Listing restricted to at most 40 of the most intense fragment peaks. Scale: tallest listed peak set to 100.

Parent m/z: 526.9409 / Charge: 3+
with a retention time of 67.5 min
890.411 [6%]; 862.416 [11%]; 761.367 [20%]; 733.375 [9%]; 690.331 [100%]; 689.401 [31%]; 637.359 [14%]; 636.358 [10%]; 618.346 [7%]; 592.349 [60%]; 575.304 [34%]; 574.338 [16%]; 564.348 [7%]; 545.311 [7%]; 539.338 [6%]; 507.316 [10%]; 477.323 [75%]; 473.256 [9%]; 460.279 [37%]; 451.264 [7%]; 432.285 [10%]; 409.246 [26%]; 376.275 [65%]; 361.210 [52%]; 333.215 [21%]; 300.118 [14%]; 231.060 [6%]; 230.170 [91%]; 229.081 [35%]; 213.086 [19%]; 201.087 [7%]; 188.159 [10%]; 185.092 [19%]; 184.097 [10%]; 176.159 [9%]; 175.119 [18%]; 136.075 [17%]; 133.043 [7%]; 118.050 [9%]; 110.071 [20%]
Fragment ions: {"376.275": "y1", "477.323": "y2", "592.349": "y3", "689.401": "y4", "361.210": "b1", "460.279": "b2", "575.304": "b3", "690.331": "b4", "761.367": "b5", "890.411": "b6", "574.338": "y3-18", "333.215": "a1", "432.285": "a2", "733.375": "a5", "862.416": "a6", "185.092": "internal-PD-28", "201.087": "internal-AE", "213.086": "internal-PD", "231.060": "internal-N[Deamidated]D", "230.170": "whole tag"}
Interpretation: [TMT6plex]-MVN[Deamidated]DAEPDTK[TMT6plex] (99%)
Modified residues: a TMT 6/10/11-plex tag on the N-terminus, deamidation on N3 and a TMT 6/10/11-plex tag on K10
Theoretical neutral mass: 1577.8013 Da
Precursor error: -0.3 ppm
Share of listed intensity explained: 73%
Cleavages seen: 9 of 9
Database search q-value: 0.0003
Precursor neutral mass: 1577.801 Da

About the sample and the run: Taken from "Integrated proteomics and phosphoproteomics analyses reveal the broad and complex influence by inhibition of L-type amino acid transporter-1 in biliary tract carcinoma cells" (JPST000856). Biological source: Homo sapiens. Sample conditions: strain: KKU-213; material: biliary tract cancer cells; extract: whole proteome. The protein sample was treated with trypsin for digestion. What were the spectra measured on? Q Exactive.